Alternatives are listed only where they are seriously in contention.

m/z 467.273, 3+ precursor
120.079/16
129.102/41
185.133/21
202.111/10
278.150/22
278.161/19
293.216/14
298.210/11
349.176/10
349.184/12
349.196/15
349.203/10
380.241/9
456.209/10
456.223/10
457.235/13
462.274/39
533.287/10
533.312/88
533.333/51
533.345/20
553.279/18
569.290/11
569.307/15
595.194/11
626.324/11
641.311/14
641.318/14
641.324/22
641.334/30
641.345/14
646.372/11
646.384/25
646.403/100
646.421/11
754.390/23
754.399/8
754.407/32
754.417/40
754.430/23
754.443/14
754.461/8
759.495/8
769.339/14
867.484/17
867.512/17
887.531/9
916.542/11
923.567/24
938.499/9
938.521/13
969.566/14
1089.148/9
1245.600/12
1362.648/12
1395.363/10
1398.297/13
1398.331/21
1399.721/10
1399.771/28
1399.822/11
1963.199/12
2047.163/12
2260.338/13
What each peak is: 129.10 -> y1-H2O, 278.15 -> y2, 298.21 -> internal ALI, 349.20 -> y3, 380.24 -> y7²⁺, 456.21 -> internal PTEGA, 462.27 -> y4, 533.31 -> y5, 553.28 -> b6-NH3, 569.29 -> internal PTEGAL, 641.32 -> b7, 646.40 -> y6, 754.41 -> b8, 759.50 -> y7, 867.48 -> b9, 887.53 -> y9, 938.52 -> b10
Top candidate: GKPTEGALIALAMK
P(correct): 99%
Could also be: -
Bond coverage: 7 of 13
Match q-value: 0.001
Source protein: Calcium-transporting ATPase type 2C member 1 (ATP2C1, P98194)
Organism: Homo sapiens
Measured neutral mass: 1398.797 Da
Stretches of unproven order: G1-E5, G6-A7, M13-K14

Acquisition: Sample organism: Homo sapiens. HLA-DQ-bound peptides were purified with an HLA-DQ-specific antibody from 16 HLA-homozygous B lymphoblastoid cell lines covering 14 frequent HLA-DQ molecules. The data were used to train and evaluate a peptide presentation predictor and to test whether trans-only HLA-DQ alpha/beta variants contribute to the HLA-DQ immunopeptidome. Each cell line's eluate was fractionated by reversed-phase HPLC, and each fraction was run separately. Conditions of this sample: run type: fraction series; strain: IHW09075; material: HLA-homozygous B lymphoblastoid cells; medium: RPMI with 15% fetal bovine serum and sodium pyruvate; extract: HLA-DQ-bound peptides (SPVL3 antibody affinity eluate); fraction: RP-HPLC fraction 23. The peptides went into the measurement without being digested by a protease. Instrument used: TripleTOF 5600.